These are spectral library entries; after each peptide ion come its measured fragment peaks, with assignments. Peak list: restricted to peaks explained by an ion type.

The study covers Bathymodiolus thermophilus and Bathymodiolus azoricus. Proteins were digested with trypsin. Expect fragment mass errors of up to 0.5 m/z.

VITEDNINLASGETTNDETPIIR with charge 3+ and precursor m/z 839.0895
498.34 | 0.64 [y4]
499.33 | 0.14 [y4 13C]
599.51 | 0.17 [y5]
600.48 | 0.05 [y5 13C]
673.35 | 0.04 [y12^2]
717.14 | 0.13 [y13^2]
729.57 | 0.09 [b14^2]
752.49 | 0.13 [y14^2]
768.34 | 0.07 [b7-NH3]
771.12 | 0.15 [b15-H2O^2]
785.43 | 0.11 [b7]
786.42 | 0.07 [b7 13C]
899.58 | 0.06 [b8]
957.52 | 0.21 [y8]
958.65 | 0.15 [y8 13C]
994.57 | 0.04 [b9-H2O]
1000.71 | 0.20 [b19-H2O^2]
1009.70 | 0.91 [b19^2]
1012.59 | 0.15 [b9]
1013.55 | 0.12 [b9 13C]
1058.41 | 0.13 [b20^2 or y9]
1066.54 | 0.07 [b10-NH3]
1083.56 | 0.17 [b10]
1084.54 | 0.14 [b10 13C]
1143.31 | 0.25 [y21-H2O^2]
1152.43 | 0.09 [y21^2]
1171.26 | 1.00 [b22^2]
1356.72 | 0.07 [b13]
1357.69 | 0.06 [b13 13C]
Match probability: 99%

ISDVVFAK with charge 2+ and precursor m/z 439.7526
173.14 | 0.13 [a2]
201.17 | 0.30 [b2]
218.27 | 0.02 [y2]
316.37 | 0.04 [b3]
365.36 | 0.08 [y3]
366.39 | 0.02 [y3 13C]
415.32 | 0.08 [b4]
431.04 | 0.72 [precursor-H2O^2]
464.37 | 0.18 [y4]
465.36 | 0.05 [y4 13C]
514.32 | 0.06 [b5]
515.44 | 0.02 [b5 13C]
545.36 | 0.15 [y5-H2O]
563.45 | 0.06 [y5]
564.45 | 0.03 [y5 13C]
678.49 | 1.00 [y6]
679.44 | 0.29 [y6 13C]
732.46 | 0.03 [b7]
747.52 | 0.05 [y7-H2O]
765.52 | 0.61 [y7]
766.50 | 0.20 [y7 13C]
Match probability: 99%